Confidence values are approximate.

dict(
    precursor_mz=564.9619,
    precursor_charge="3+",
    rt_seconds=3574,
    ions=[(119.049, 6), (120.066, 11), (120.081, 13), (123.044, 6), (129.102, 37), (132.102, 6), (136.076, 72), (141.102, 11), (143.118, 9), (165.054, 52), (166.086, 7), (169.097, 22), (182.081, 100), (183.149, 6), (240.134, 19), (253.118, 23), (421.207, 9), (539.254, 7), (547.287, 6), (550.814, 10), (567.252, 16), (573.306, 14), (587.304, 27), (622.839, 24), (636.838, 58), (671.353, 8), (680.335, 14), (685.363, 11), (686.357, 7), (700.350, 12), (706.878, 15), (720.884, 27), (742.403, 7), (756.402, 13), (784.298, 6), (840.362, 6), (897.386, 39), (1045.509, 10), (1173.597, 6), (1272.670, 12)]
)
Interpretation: KVEVNDRQGFVPAAY
Conf.: fairly high
Chemical formula: C76H117N21O23
Bond coverage: 4 of 14
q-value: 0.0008
Protein match: Spectrin alpha chain, non-erythrocytic 1 (SPTAN1, Q13813)
Position in protein: 1006-1020
Taxon: Homo sapiens
Neutral mass: 1691.864 Da
Stretches of unproven order: K1-F10, P12-A13
Annotated peaks:
120.081 immonium F
136.076 immonium Y
141.102 int(PA-CO)
169.097 int(PA)
182.081 y1
240.134 int(PAA)
253.118 y2
421.207 y4
587.304 b10²⁺
636.838 b11²⁺
720.884 b13²⁺
756.402 b14²⁺
1173.597 b10
1272.670 b11

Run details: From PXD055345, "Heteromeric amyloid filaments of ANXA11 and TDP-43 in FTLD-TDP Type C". The sample originates from Homo sapiens. Proteins were digested with chymotrypsin. MS/MS on Q Exactive Plus, fragmentation by HCD.